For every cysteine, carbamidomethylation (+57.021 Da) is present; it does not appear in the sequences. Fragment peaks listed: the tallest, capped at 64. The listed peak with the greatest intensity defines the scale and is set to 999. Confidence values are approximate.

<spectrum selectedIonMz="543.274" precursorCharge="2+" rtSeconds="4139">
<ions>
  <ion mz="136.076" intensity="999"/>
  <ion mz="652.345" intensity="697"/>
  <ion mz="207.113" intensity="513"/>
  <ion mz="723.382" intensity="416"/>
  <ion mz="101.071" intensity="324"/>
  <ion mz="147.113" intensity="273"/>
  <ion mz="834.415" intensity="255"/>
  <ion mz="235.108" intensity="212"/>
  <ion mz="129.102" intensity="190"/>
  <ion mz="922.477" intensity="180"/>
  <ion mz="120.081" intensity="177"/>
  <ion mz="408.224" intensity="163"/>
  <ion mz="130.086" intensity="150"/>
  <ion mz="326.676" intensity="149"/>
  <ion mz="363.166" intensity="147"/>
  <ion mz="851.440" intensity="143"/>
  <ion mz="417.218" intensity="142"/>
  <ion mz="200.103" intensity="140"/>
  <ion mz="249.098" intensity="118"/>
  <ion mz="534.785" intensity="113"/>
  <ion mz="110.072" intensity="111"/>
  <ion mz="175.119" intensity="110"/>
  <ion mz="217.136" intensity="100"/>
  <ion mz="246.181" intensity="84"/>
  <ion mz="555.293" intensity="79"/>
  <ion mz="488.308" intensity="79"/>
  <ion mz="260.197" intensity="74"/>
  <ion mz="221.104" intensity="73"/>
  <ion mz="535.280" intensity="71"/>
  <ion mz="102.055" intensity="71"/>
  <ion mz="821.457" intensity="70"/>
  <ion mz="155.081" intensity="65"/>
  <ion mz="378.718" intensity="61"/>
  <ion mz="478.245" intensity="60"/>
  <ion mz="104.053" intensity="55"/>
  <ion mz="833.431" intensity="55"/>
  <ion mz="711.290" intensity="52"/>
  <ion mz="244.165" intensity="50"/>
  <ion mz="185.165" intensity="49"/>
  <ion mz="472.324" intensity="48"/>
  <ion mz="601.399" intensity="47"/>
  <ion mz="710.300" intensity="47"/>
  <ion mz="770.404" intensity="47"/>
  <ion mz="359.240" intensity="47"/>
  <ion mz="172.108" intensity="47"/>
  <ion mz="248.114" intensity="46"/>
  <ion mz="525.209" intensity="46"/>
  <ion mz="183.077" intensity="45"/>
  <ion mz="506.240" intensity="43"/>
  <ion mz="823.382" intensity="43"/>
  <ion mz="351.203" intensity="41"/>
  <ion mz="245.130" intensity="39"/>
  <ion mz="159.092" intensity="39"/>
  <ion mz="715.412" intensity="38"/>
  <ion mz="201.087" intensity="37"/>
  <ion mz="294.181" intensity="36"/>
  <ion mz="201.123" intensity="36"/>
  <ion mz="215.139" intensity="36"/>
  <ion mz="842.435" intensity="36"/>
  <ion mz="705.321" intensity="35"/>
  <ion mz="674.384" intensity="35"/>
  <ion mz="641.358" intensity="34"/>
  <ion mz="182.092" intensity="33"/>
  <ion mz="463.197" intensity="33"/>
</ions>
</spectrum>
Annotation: 147.113 is y_1 +K; 294.181 is y_2 +F; 351.203 is y_3 +G; 408.224 is y_4 +G; 555.293 is y_5 +F; 652.345 is y_6 +P; 326.676 is y_6(2+); 723.382 is y_7 +A; 851.440 is y_8 +Q; 922.477 is y_9 +A; 235.108 is b_2 +YA; 363.166 is b_3 +Q; 129.102 is y_1-H2O; 130.086 is y_1-NH3; 834.415 is y_8-NH3; 207.113 is a_2; 172.108 is internal-AQ-CO; 200.103 is internal-AQ; 245.130 is internal-PF; 506.240 is internal-PFGGF; 101.071 is immonium Q; 120.081 is immonium F; 136.076 is immonium Y
Interpretation: YAQAPFGGFK
Confidence: very strong, 99%
Alternatives: none found
Mods: none
Calculated mass: 1084.5342 Da
Source protein: Retinaldehyde dehydrogenase 3 (ALDH1A3, P47895)
Location: 472-481
Organism: Homo sapiens
Precursor neutral mass: 1084.533 Da
Order not shown by the fragments: none

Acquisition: Organism of origin: Homo sapiens. The sample: material: saliva; clinical group: healthy; fraction: 8. Fragmentation method: HCD.